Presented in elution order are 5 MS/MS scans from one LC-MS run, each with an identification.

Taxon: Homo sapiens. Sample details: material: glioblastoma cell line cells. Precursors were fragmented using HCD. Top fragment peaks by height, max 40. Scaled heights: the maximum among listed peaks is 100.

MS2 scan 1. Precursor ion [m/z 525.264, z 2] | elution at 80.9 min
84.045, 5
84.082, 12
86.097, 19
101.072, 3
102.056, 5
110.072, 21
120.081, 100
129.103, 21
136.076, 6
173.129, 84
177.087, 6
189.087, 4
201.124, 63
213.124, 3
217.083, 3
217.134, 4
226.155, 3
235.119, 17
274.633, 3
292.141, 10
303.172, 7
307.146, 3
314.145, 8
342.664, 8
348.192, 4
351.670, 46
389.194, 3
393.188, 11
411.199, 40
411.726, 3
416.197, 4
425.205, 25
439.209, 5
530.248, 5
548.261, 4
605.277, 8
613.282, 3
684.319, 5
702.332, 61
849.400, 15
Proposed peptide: SLFPGHPHSA
Match probability: 99%
Intensity explained: 88%
Precursor neutral mass: 1048.513 Da
Annotation: y2 = 177.09, y3 = 314.15, y4 = 411.20, y5 = 548.26, y5 2+ = 274.63, y6 = 605.28, y7 = 702.33, y7 2+ = 351.67, y8 = 849.40, y8 2+ = 425.21, b2 = 201.12, b3 = 348.19, y4-H2O = 393.19, y5-H2O = 530.25, y7-H2O = 684.32, y7-H2O 2+ = 342.66, y8-H2O 2+ = 416.20, a2 = 173.13, int. HP = 235.12, int. PGH = 292.14, int. PGHP = 389.19, int. FPGH = 439.21, int. PGHPHS = 613.28, Imm-L/I = 86.10, Imm-H = 110.07, Imm-F = 120.08

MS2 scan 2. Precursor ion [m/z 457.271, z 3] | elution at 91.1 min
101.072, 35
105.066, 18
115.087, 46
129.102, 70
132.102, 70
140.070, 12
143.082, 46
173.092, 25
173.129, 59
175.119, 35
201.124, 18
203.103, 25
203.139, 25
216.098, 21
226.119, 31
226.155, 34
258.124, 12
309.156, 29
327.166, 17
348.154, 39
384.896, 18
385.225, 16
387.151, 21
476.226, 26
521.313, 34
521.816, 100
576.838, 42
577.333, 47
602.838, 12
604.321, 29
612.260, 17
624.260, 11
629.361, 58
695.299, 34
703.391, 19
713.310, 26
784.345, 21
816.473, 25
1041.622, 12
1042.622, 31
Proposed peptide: LSQPKIVKWDR
Match probability: 99%
Intensity explained: 23%
Precursor neutral mass: 1368.791 Da
Annotation: y1 = 175.12, y3 = 476.23, y4 = 604.32, y5 = 703.39, y6 = 816.47, y8 = 1041.62, y8 2+ = 521.31, b2 = 201.12, a2 = 173.13, Imm-Q = 101.07

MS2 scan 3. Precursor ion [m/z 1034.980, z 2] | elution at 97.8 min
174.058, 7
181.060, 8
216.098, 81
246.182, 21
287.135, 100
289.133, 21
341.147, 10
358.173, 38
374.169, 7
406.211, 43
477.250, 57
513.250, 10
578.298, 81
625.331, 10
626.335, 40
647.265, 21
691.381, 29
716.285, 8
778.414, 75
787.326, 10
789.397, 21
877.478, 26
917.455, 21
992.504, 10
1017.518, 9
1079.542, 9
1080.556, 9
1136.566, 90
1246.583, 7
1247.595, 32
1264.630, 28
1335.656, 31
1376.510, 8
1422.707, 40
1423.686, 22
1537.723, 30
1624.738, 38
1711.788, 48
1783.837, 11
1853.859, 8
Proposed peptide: SQAASSDSAQGSDVSLTAC(cam)KV
Match probability: 99%
Intensity explained: 84%
Precursor neutral mass: 2067.945 Da
Annotation: y2 = 246.18, y3 = 406.21, y4 = 477.25, y5 = 578.30, y6 = 691.38, y7 = 778.41, y8 = 877.48, y9 = 992.50, y10 = 1079.54, y11 = 1136.57, y12 = 1264.63, y13 = 1335.66, y14 = 1422.71, y15 = 1537.72, y16 = 1624.74, y17 = 1711.79, y19 = 1853.86, b2 = 216.10, b3 = 287.14, b4 = 358.17, b7 = 647.27, y12-NH3 = 1247.60, b4-NH3 = 341.15, b8-H2O = 716.29, b9-H2O = 787.33, int. C(cam)K = 289.13

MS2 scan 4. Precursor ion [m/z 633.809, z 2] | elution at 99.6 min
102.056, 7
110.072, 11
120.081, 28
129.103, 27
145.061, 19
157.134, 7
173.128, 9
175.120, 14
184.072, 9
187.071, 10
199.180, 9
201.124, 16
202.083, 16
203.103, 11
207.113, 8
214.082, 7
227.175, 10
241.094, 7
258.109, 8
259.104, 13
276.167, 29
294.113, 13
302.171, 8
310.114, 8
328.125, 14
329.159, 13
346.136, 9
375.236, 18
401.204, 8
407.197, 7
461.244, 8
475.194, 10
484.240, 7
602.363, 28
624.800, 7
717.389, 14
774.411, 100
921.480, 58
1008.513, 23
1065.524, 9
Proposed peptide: SGGGSFGDNLVTR
Match probability: 99%
Intensity explained: 71%
Precursor neutral mass: 1265.603 Da
Annotation: y1 = 175.12, y2 = 276.17, y3 = 375.24, y5 = 602.36, y6 = 717.39, y7 = 774.41, y8 = 921.48, y8 2+ = 461.24, y9 = 1008.51, b2 = 145.06, b3 = 202.08, b4 = 259.10, b5 = 346.14, b3-H2O = 184.07, b4-H2O = 241.09, b5-H2O = 328.13, b6-H2O = 475.19, precursor-H2O 2+ = 624.80, int. VT-CO = 173.13, int. VT = 201.12, Imm-F = 120.08

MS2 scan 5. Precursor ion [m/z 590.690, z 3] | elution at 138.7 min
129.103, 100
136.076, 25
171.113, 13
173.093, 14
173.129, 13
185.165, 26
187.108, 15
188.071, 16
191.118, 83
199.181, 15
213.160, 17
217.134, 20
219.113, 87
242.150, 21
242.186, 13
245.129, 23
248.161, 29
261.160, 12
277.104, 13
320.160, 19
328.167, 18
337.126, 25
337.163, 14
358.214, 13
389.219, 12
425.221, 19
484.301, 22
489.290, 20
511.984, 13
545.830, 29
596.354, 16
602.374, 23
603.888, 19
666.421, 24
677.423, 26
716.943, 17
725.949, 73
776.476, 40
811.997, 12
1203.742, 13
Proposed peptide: FATPFLVVRHQLLKT
Match probability: 90%
Intensity explained: 57%
Precursor neutral mass: 1769.048 Da
Annotation: y2 = 248.16, y10 2+ = 603.89, y11 2+ = 677.42, y12 2+ = 725.95, y12 3+ = 484.30, y13 2+ = 776.48, y14 2+ = 812.00, b2 = 219.11, b3 = 320.16, y12-H2O 2+ = 716.94, a2 = 191.12, int. AT = 173.09, int. LV-CO = 185.17, int. LV = 213.16, int. PF-CO = 217.13, int. QL = 242.15, int. LK = 242.19, int. PF = 245.13, int. FL = 261.16, int. PFL = 358.21